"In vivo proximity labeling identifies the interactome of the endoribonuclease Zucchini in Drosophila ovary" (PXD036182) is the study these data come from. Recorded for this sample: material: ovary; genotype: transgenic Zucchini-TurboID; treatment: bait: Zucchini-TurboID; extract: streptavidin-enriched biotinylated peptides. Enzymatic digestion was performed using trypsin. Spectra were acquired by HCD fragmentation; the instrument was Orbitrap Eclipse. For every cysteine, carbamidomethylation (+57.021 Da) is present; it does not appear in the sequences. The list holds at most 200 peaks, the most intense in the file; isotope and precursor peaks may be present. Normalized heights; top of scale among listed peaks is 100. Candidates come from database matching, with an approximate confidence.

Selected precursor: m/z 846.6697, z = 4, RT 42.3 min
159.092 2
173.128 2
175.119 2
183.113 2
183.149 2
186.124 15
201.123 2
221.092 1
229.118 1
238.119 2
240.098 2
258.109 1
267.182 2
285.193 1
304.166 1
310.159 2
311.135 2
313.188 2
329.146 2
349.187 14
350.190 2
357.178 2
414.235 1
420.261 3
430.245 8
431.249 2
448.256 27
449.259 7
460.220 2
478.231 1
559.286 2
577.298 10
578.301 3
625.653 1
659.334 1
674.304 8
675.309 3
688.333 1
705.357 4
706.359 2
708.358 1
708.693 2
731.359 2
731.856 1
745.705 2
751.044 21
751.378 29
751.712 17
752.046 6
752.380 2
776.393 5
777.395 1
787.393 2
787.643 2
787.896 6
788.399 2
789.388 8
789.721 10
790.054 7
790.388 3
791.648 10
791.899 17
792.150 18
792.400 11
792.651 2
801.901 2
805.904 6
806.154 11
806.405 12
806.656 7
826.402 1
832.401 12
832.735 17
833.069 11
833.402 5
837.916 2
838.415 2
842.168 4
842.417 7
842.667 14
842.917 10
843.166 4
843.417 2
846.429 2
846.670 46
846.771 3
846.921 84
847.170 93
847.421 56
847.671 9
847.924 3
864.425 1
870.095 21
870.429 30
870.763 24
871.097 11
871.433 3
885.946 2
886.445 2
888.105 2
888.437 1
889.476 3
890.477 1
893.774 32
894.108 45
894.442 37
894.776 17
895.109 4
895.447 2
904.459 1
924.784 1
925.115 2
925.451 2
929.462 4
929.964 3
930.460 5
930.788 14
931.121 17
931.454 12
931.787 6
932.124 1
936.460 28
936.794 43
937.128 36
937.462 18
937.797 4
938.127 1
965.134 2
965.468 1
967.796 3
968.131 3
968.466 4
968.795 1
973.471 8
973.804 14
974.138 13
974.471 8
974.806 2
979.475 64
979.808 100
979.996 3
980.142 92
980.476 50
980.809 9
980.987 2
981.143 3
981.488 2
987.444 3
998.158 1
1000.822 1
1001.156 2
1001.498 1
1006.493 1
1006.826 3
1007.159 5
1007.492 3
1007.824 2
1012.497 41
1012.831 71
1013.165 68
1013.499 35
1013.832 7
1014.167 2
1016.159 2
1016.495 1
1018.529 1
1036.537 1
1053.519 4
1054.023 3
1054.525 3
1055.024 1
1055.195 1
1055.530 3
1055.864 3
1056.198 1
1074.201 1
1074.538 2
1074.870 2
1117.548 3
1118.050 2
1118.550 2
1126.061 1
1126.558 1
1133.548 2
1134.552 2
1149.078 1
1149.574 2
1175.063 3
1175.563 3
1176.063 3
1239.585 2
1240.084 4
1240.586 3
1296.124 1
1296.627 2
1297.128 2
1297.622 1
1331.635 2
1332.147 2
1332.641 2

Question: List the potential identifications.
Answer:
1. YGKVEQALEDQFTSGRILACISSRPGQCGR [confident]

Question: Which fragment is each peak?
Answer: 173.128 [IS-CO internal]; 175.119 [y1]; 183.113 [IS-H2O internal]; 186.124 [GK internal]; 201.123 [IS internal]; 221.092 [b2]; 229.118 [VE internal]; 240.098 [EQ-H2O internal]; 258.109 [EQ internal]; 285.193 [GKV internal]; 313.188 [QAL internal]; 329.146 [y6-NH3++]; 349.187 [b3]; 350.190 [b3 M+1]; 357.178 [VEQ internal]; 414.235 [GKVE internal]; 420.261 [a4]; 430.245 [b4-H2O]; 431.249 [b4-H2O M+1]; 448.256 [b4]; 449.259 [b4 M+1]; 559.286 [y10++]; 577.298 [b5]; 578.301 [b5 M+1]; 625.653 [y17+++]; 659.334 [y18+++]; 674.304 [y6]; 675.309 [y6 M+1]; 688.333 [b6-NH3]; 705.357 [b6]; 706.359 [b6 M+1]; 708.358 [y19+++]; 708.693 [y19+++ M+1]; 731.359 [y13++]; 731.856 [y13++ M+1]; 751.044 [y20+++]; 751.378 [y20+++ M+1]; 751.712 [y20+++ M+2]; 752.046 [y20+++ M+3]; 776.393 [b7]; 777.395 [b7 M+1]; 787.896 [y14++]; 788.399 [y14++ M+1]; 789.388 [y21+++]; 789.721 [y21+++ M+1]; 790.054 [y21+++ M+2]; 790.388 [y21+++ M+3]; 791.648 [y28++++]; 791.899 [y28++++ M+1]; 792.150 [y28++++ M+2]; 792.400 [y28++++ M+3]; 805.904 [y29++++]; 806.154 [y29++++ M+1]; 806.405 [y29++++ M+2]; 806.656 [y29++++ M+3]; 832.401 [y22+++]; 832.735 [y22+++ M+1]; 833.069 [y22+++ M+2]; 833.402 [y22+++ M+3]; 842.168 [precursor-H2O++++]; 842.417 [precursor-NH3++++]; 842.667 [precursor-NH3++++ M+1]; 842.917 [precursor-NH3++++ M+2]; 843.166 [precursor-NH3++++ M+3]; 846.670 [precursor++++]; 846.921 [precursor++++ M+1]; 847.170 [precursor++++ M+2]; 847.421 [precursor++++ M+3]; 870.095 [y23+++]; 870.429 [y23+++ M+1]; 870.763 [y23+++ M+2]; 871.097 [y23+++ M+3]; 885.946 [y16-NH3++]; 886.445 [y16-NH3++ M+1]; 889.476 [b8]; 890.477 [b8 M+1]; 893.774 [y24+++]; 894.108 [y24+++ M+1]; 894.442 [y24+++ M+2]; 894.776 [y24+++ M+3]; 929.462 [y17-NH3++]; 929.964 [y17-NH3++ M+1]; 930.460 [y17-NH3++ M+2]; 979.475 [y26+++]; 979.808 [y26+++ M+1]; 980.142 [y26+++ M+2]; 980.476 [y26+++ M+3]; 987.444 [y9-NH3]; 1012.497 [y27+++]; 1012.831 [y27+++ M+1]; 1013.165 [y27+++ M+2]; 1013.499 [y27+++ M+3]; 1018.529 [b9]; 1053.519 [y19-NH3++]; 1054.023 [y19-NH3++ M+1]; 1054.525 [y19-NH3++ M+2]; 1055.024 [y19-NH3++ M+3]; 1055.195 [y28+++]; 1055.530 [y28+++ M+1]; 1055.864 [y28+++ M+2]; 1056.198 [y28+++ M+3]; 1074.201 [y29+++]; 1074.538 [y29+++ M+1]; 1074.870 [y29+++ M+2]; 1117.548 [y10]; 1118.550 [y10 M+1]; 1126.061 [y20++]; 1126.558 [y20++ M+1]; 1133.548 [b10]; 1134.552 [b10 M+1]; 1175.063 [y21-NH3++]; 1175.563 [y21-NH3++ M+1]; 1176.063 [y21-NH3++ M+2]; 1239.585 [y22-NH3++]; 1240.084 [y22-NH3++ M+1]; 1240.586 [y22-NH3++ M+2]; 1296.124 [y23-NH3++]; 1296.627 [y23-NH3++ M+1]; 1297.128 [y23-NH3++ M+2]; 1297.622 [y23-NH3++ M+3]; 1331.635 [y24-NH3++]; 1332.147 [y24-NH3++ M+1]; 1332.641 [y24-NH3++ M+2]